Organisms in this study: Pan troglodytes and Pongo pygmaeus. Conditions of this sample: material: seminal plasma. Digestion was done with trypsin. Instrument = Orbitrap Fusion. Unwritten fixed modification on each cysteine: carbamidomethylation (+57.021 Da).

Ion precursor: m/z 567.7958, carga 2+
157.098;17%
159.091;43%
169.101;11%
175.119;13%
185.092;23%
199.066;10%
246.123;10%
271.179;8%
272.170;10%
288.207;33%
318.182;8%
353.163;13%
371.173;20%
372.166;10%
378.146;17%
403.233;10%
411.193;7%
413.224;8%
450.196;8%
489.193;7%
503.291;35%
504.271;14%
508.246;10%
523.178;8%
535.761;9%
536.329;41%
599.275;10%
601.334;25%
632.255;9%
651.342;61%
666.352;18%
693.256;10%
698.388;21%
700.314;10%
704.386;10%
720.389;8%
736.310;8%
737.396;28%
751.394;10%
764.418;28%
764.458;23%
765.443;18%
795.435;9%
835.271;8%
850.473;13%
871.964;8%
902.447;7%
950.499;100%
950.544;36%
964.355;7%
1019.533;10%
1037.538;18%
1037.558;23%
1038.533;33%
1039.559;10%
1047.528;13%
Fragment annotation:
157.098 → a2
159.091 → immonium W
175.119 → y1
185.092 → b2
271.179 → y2-NH3
288.207 → y2
353.163 → b3-H2O
371.173 → b3
536.329 → y4
599.275 → b5
651.342 → y5
764.418 → y6
950.499 → y7
1019.533 → y8-H2O
1037.538 → y8
Interpretation: PSWIDTFIR - confident
Elemental formula: C54H79N13O14 | Theoretical neutral mass: 1133.5869 Da | Precursor error: -8.7 ppm | Observed mass: 1133.577 Da | Residues whose order the peaks leave open: T6-F7